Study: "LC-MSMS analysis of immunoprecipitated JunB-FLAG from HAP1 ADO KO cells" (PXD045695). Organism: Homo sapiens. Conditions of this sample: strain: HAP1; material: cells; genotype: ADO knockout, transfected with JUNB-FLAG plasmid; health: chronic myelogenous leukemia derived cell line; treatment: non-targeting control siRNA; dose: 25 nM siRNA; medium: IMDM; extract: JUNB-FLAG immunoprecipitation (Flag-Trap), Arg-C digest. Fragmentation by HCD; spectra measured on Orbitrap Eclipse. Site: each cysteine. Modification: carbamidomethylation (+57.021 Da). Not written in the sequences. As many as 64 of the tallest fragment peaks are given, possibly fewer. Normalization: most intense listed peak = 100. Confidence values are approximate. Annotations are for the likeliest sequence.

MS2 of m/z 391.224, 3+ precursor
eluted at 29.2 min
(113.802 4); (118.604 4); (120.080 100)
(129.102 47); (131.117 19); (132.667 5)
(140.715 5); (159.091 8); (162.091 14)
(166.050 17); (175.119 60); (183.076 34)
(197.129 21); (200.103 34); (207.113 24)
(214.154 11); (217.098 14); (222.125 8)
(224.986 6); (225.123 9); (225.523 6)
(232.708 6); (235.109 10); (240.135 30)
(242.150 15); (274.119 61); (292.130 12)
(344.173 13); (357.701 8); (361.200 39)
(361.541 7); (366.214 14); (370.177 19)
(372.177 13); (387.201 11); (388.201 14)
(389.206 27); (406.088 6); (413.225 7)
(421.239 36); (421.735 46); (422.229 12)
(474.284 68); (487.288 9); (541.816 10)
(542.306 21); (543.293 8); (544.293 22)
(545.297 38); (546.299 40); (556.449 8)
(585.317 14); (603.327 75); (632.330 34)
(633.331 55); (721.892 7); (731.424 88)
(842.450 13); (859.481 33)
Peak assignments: 175.119 y1 +R, 361.200 y2 +W, 474.284 y3 +L, 603.327 y4 +E, 731.424 y5 +K, 366.214 y5++, 859.481 y6 +Q, 200.103 b2 +AQ, 344.173 y2-NH3, 585.317 y4-H2O, 357.701 y5-NH3++, 842.450 y6-NH3, 421.239 y6-H2O++, 421.735 y6-NH3++, 541.816 y8-H2O++, 542.306 y8-NH3++, 183.076 b2-NH3, 214.154 QI-CO internal, 242.150 QI internal, 159.091 immonium W
Proposed peptide: AQIQKELWR
Certainty: high
Formula: C53H86N16O14; Calculated mass: 1170.6509 Da; Matched intensity: 46%; Bonds covered: 7 of 8; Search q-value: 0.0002; Order taken from the database: A1-Q2